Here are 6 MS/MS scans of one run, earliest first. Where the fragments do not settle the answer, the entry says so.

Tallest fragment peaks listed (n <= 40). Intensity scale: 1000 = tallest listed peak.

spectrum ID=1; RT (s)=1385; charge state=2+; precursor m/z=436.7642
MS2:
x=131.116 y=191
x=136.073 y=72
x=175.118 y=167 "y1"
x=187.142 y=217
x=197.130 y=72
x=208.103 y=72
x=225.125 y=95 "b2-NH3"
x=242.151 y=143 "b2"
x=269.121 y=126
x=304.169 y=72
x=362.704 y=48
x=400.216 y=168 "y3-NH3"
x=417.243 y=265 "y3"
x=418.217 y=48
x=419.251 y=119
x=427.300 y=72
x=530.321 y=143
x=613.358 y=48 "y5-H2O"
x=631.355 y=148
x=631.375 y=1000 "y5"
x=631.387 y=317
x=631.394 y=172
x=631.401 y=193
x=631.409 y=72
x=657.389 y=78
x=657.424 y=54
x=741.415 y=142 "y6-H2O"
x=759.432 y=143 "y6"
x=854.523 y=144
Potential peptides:
1. LQTIIER, 99%

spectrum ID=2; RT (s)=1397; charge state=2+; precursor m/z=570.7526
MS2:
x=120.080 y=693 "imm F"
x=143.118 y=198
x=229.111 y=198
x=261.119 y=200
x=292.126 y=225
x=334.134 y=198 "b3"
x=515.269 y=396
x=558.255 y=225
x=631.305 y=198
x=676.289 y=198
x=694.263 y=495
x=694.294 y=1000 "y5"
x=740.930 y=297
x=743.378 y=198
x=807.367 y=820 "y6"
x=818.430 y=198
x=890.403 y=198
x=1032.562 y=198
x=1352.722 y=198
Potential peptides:
1. DAFIDEM[Oxidation]QR, 90%

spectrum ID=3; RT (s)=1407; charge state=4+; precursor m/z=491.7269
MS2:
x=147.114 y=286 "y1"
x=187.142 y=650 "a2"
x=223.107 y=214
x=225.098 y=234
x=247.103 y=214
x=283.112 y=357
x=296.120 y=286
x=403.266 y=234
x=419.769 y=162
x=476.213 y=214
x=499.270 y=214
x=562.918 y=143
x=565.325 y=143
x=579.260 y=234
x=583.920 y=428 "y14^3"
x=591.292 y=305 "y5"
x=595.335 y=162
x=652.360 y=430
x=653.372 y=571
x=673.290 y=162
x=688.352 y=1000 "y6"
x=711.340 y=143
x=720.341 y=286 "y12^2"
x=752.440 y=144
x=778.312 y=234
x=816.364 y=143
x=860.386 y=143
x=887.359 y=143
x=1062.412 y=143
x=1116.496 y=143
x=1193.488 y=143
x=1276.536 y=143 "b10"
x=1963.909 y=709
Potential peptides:
1. TLM[Oxidation]YEFNHSHPSEVEK, 90%

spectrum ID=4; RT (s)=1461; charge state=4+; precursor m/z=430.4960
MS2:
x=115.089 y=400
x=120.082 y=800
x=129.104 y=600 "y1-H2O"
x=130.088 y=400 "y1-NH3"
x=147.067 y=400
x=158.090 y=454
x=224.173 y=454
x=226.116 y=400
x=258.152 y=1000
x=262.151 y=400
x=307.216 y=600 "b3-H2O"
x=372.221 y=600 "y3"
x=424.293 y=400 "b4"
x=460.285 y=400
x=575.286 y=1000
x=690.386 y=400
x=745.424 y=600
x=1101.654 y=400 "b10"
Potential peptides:
1. KPVVLQAHLDM[Oxidation]VPQK, 60%

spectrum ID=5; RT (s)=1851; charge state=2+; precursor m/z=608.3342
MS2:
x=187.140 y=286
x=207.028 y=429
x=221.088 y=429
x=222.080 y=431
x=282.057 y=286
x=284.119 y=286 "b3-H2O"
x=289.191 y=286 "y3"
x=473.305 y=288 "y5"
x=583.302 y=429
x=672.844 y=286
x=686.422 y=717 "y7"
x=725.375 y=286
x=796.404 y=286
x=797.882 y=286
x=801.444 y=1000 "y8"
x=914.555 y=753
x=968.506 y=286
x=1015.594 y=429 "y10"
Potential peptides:
1. EATIDVNALAAK, 90%

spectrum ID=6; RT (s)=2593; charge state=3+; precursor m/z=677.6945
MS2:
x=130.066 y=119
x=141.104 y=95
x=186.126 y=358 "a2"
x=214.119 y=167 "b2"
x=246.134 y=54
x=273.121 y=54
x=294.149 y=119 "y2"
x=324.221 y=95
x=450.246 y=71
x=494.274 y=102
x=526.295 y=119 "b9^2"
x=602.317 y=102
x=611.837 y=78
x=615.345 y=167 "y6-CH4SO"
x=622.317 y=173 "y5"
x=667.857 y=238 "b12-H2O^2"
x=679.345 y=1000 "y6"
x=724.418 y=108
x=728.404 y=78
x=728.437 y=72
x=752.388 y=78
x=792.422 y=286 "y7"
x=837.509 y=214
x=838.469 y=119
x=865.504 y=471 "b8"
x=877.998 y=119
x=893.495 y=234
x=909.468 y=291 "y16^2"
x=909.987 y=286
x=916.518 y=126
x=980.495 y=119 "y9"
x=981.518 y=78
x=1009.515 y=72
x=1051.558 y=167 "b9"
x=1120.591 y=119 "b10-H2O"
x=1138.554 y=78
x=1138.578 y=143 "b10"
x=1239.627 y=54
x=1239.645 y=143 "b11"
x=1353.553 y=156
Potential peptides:
1. NVGDRPLLWSTLGQSLM[Oxidation]K, 90%

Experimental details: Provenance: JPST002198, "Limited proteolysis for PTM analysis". Digestion protease: trypsin. Instrument of acquisition: TripleTOF 5600.